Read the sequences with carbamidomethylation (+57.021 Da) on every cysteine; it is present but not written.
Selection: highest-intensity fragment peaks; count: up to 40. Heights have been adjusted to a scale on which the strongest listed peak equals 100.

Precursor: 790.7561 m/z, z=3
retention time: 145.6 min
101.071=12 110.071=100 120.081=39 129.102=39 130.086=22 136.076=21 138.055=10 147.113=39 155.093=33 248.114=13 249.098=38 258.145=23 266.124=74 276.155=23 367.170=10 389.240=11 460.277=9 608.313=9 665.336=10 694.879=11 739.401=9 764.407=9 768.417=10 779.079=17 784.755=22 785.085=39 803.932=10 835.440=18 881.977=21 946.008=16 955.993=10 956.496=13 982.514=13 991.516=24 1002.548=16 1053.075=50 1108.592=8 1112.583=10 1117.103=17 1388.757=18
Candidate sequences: {"HQTLQGVAFPISREAFQALEK": 0.99}
Modified residues: none
Formula: C107H168N30O31
Monoisotopic mass: 2369.2492 Da
Precursor error: -1.1 ppm
Bond coverage: 13 of 20
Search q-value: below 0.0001
Measured neutral mass: 2369.246 Da
Ions assigned: y1 at 147.113; y2 at 276.155; y3 at 389.240; y4 at 460.277; y12 at 1388.757; y12++ at 694.879; y13++ at 768.417; y14++ at 803.932; y16++ at 881.977; y17++ at 946.008; y18++ at 1002.548; y19++ at 1053.075; y20++ at 1117.103; b2 at 266.124; b3 at 367.170; b5 at 608.313; b6 at 665.336; b7 at 764.407; b8 at 835.440; b9 at 982.514; b17++ at 955.993; b18++ at 991.516; b20++ at 1112.583; y1-H2O at 129.102; y1-NH3 at 130.086; y2-H2O at 258.145; y20-NH3++ at 1108.592; b2-H2O at 248.114; b2-NH3 at 249.098; precursor-H2O+++ at 784.755; precursor-NH3+++ at 785.085; immonium Q at 101.071; immonium H at 110.071; immonium F at 120.081; b17++ isotope at 956.496

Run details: The sample analysed here came from Homo sapiens. Sample conditions: material: brain; extract: sarkosyl-insoluble fraction; clinical group: Parkinson's disease; method: label-free LC-MS/MS, Q Exactive Plus. The enzyme used for digestion was trypsin. Precursors were fragmented using HCD.